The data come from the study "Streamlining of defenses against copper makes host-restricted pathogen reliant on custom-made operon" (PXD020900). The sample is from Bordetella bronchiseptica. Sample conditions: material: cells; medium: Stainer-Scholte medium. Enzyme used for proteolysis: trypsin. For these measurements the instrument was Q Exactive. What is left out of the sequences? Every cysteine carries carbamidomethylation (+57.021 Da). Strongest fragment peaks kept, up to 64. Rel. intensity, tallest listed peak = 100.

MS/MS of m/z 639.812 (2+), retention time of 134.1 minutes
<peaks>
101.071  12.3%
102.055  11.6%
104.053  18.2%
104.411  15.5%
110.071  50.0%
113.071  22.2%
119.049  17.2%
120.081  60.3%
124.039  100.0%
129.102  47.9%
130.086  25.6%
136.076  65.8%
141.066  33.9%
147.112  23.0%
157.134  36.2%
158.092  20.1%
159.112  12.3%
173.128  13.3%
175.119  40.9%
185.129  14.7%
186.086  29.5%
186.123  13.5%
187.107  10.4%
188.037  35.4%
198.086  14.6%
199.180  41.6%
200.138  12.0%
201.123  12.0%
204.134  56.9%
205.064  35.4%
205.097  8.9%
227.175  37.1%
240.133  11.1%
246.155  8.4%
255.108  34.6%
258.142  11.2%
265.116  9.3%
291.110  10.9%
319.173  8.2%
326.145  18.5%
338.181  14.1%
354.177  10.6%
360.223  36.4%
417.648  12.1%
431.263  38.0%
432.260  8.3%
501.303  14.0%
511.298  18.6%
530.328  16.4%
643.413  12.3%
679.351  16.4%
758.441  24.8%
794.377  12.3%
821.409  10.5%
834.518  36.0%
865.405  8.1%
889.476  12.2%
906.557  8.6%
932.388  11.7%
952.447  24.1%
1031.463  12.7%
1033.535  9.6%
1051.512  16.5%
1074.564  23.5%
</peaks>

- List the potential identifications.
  {"GM(+15.99)GGAMDLVAGVGK": 0.99}

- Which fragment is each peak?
  immonium M at 104.053, y1-H2O at 129.102, y1-NH3 at 130.086, b2-CH4SO at 141.066, y1 at 147.112, int(GGA) at 186.086, y2-H2O at 186.123, y2-NH3 at 187.107, b3-CH4SO at 198.086, y2 at 204.134, b2 at 205.064, b4-CH4SO at 255.108, b5-CH4SO at 326.145, y4 at 360.223, y5 at 431.263, y6 at 530.328, y7 at 643.413, y8 at 758.441, y9 at 889.476, y12 at 1074.564

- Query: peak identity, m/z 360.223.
  The ion observed at m/z 360.223 is y4. It represents the last 4 residues (GVGK), charge 1+.